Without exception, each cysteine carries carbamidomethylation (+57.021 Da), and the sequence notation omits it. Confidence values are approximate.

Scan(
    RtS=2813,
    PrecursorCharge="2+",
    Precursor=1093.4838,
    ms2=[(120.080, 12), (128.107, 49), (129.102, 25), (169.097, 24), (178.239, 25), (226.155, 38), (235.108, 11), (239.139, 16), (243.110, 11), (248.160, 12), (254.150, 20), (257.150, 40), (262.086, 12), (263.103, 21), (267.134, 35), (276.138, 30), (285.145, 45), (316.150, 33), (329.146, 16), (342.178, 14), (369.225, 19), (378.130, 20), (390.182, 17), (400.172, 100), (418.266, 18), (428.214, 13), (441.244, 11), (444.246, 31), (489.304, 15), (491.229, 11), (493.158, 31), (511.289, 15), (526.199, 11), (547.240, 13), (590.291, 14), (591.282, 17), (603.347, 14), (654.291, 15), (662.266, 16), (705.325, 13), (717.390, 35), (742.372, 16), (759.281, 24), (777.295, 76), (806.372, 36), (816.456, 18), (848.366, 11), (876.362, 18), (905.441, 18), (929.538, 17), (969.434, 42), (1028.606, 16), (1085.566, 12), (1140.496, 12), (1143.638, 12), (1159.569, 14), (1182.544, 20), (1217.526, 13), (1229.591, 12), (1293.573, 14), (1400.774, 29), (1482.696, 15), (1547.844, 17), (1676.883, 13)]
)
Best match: [Acetyl]-LEDFDDVQNVYTNM[Oxidation]KPAE (probable, 85%)
Calculated monoisotopic mass: 2184.9521 Da
Bonds covered: 13 of 17
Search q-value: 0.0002
Source protein: Probable transcriptional regulatory protein CLI71_02675 (CLI71_02675, A0A0H5B4E8)
Neutral mass: 2184.953 Da
Peaks accounted for: b3 (400.17), b6 (777.30), a1 (128.11), b2 (285.15), y8 (969.43), a2 (257.15), internal KP (226.16), y7 (806.37), b2-H2O (267.13), y3 (316.15), y4 (444.25), internal DFDD (493.16), internal M[Oxidation]K (276.14), internal PA (169.10), b6-H2O (759.28), internal DF (263.10), internal DFD (378.13), y10 (1182.54), b7 (876.36), y8-CH4SO (905.44), y5 (591.28), internal NM[Oxidation]K (390.18), y7-CH4SO (742.37), b5 (662.27), internal VQN (342.18), y11-NH3 (1293.57), b4 (547.24), y6 (705.33), b10 (1217.53), internal NM[Oxidation] (262.09), Imm-F (120.08), internal YTNM[Oxidation] (526.20), internal VQNV (441.24), internal TNM[Oxidation]K (491.23), internal DF-CO (235.11), a7 (848.37), internal QN (243.11)

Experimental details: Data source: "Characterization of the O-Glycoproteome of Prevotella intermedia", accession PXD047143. The origin of the sample is Prevotella intermedia ATCC 25611 = DSM 20706. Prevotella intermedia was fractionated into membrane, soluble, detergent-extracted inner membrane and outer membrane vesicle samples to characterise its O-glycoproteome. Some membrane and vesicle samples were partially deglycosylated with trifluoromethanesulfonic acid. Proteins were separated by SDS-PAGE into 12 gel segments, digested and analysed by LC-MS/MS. Sample details: strain: ATCC 25611. Protein cleavage by trypsin. Instrument and fragmentation method: Orbitrap Fusion Lumos, HCD.